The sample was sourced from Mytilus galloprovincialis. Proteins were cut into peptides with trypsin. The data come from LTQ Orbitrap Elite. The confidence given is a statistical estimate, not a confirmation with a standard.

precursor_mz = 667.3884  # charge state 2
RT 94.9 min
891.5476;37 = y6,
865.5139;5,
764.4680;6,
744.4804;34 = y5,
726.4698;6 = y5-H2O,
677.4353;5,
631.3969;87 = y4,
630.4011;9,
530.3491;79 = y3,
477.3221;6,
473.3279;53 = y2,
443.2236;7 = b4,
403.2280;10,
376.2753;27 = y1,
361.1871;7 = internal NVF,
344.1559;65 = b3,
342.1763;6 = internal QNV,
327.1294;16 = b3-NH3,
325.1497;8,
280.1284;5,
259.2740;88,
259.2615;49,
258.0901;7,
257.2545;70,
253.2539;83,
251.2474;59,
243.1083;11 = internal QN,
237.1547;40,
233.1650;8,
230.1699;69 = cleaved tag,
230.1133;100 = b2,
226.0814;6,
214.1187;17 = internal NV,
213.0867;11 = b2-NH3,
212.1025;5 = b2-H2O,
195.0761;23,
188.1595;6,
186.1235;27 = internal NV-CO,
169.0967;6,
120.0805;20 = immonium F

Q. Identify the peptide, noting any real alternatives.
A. TQNVFLTGPK[TMT6plex] [0.99]

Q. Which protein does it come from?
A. non-specific serine/threonine protein kinase (MGAL_10B009719, A0A8B6DTD9), residues 138 to 147.